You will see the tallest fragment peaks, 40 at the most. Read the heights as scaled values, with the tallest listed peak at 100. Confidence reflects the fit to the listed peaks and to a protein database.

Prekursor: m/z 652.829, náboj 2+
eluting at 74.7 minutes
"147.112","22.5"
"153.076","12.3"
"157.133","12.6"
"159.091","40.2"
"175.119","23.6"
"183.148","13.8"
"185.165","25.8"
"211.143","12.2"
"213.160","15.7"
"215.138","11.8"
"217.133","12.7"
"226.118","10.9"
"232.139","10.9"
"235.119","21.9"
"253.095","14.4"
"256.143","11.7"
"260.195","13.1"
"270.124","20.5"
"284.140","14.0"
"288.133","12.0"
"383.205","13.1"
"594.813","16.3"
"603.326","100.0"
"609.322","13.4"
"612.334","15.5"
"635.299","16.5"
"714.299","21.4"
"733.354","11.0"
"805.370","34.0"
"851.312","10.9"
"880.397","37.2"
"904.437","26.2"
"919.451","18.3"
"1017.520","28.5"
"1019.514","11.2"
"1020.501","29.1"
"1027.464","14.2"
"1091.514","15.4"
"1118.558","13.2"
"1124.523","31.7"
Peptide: WTLVNDETQAK, 99%
Mods: none
Elemental formula: C57H89N15O20
Calculated monoisotopic mass: 1303.6408 Da
Explained intensity: 26%
Species: Homo sapiens
Measured neutral mass: 1303.643 Da
Stretches of unproven order: N5-A10
Peak identities:
y1 147.112
imm W 159.091
b2-18 270.124
b2 288.133
b3-18 383.205
y7 805.370
y8 904.437
y9 1017.520
y10 1118.558

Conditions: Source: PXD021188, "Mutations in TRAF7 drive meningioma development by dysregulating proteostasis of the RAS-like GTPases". Species of origin: Homo sapiens. Conditions of this sample: material: primary meningeal cells; extract: tryptic digest, total proteome. The proteins were cleaved with trypsin. The spectra were recorded on Q Exactive HF.